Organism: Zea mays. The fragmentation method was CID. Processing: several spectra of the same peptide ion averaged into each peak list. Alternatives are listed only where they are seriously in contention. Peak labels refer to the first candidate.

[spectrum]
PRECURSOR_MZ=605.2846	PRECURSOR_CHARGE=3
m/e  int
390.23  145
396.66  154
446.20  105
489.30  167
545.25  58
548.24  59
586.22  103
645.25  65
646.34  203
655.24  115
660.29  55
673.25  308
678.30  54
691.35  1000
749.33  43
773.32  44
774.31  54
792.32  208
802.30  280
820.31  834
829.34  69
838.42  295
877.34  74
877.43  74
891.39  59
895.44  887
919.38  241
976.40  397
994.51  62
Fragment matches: y4+ at 390.23 | y5+ +V at 489.30 | y7+ +SD at 691.35 | y8+ +F at 838.42 | y9+ +G at 895.44 | y10+ +V at 994.51 | b5+ at 586.22 | b6+ +S at 673.25 | b7+ +F at 820.31 | b8+ +V at 919.38 | b9+ +G at 976.40 | y9-H2O+ at 877.43 | b6-H2O+ at 655.24 | b7-H2O+ at 802.30 | a6+ at 645.25 | a7+ at 792.32 | a8+ at 891.39
Peptide candidates: {"FGEHDSFVGFSDVTAAK": "firm, 99%"}
Molecular formula: C82H116N20O27 | Theoretical neutral mass: 1812.8319 Da | Intensity explained: 84% | Residues whose order the peaks leave open: F1-D5, S11-D12, T14-K17